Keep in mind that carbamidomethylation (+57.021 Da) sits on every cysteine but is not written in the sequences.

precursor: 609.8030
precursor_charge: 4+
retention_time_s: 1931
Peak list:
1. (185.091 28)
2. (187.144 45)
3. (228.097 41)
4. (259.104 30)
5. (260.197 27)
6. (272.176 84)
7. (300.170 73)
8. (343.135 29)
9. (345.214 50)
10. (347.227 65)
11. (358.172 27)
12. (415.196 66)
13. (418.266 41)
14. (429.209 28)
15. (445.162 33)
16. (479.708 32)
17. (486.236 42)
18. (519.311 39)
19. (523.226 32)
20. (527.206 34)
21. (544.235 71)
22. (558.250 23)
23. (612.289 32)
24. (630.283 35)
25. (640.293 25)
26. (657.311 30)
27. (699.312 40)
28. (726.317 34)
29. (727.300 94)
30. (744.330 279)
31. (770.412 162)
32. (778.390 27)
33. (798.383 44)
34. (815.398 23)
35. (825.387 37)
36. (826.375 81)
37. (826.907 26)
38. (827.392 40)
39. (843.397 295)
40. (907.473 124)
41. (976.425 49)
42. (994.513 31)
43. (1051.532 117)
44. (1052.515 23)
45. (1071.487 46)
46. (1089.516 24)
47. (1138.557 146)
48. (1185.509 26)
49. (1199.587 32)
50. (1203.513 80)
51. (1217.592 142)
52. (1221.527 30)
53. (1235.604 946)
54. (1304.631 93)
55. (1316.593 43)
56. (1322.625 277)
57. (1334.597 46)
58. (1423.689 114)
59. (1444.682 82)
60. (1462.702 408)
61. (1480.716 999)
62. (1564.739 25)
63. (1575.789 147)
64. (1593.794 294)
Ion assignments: 185.09 internal SP | 259.10 internal SGN | 260.20 y2+ | 272.18 a2+ | 300.17 b2+ | 347.23 y3+ | 358.17 internal SGNV | 415.20 b3+ | 418.27 y4+ | 486.24 b4+ | 519.31 y5+ | 523.23 internal PSGSHG | 630.28 b6+ | 726.32 b7-H2O+ | 727.30 b7-NH3+ | 744.33 b7+ | 770.41 y8+ | 815.40 a8+ | 825.39 b8-H2O+ | 826.38 b8-NH3+ | 843.40 b8+ | 907.47 y9+ | 994.51 y10+ | 1051.53 y11+ | 1138.56 y12+ | 1217.59 y13-H2O+ | 1235.60 y13+ | 1304.63 y14-H2O+ | 1423.69 y15+ | 1462.70 y16-H2O+ | 1480.72 y16+ | 1575.79 y17-H2O+ | 1593.79 y17+
Best match: IWDASGNVIGTSPSGSHGGHTASIK - 0.99
PTMs: none
Elemental formula: C104H162N32O36
Monoisotopic mass: 2435.1829 Da
Precursor mass error: -0.0 ppm
Intensity explained: 78%
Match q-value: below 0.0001
Protein match: Ribosome biogenesis protein YTM1 (YTM1, A0A8S9A3C4)
Protein positions: 148-172
Organism: Sordaria macrospora

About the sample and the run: Origin (species): Sordaria macrospora. Sample details: strain: R19027 (wild type); genotype: wild type; genome: PRJNA391581; material: mycelium; time: 7 days; medium: BMM liquid medium; method: trypsin digestion, pH 8. Digestion enzyme: trypsin.